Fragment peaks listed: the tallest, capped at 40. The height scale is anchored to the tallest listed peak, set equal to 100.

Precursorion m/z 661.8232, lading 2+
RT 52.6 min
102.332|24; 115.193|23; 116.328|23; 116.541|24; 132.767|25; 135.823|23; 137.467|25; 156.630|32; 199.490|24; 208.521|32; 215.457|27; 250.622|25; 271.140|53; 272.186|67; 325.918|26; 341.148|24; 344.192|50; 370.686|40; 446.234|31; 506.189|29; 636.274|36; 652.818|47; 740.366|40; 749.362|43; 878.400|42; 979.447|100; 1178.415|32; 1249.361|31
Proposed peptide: TK[GG]TEISEMNR
Confidence: highly likely, 90%
Mods: a diglycine remnant of ubiquitin on K2
Elemental formula: C52H91N17O21S
Calculated monoisotopic mass: 1321.6296 Da
Precursor mass error: +1.7 ppm
Matched intensity: 32%
Bond coverage: 4 of 9
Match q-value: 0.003
From protein: Keratin, type II cytoskeletal 8 (KRT8, P05787)
Precursor neutral mass: 1321.632 Da
Order not shown by the fragments: T1-K2, S6-R10
Assigned peaks: y5 = 636.27 | y6 = 749.36 | y7 = 878.40 | y8 = 979.45 | b2 = 344.19 | precursor-H2O++ = 652.82

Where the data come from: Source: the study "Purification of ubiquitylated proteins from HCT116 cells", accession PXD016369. The material is from Homo sapiens. Sample conditions: strain: HCT116; material: cells; health: colon carcinoma; treatment: untreated; dose: 0 M; time: 0 min; extract: di-Gly peptide enrichment of TUBE-captured ubiquitylated proteins. The proteins were cleaved with trypsin. The instrument in this experiment was Q Exactive.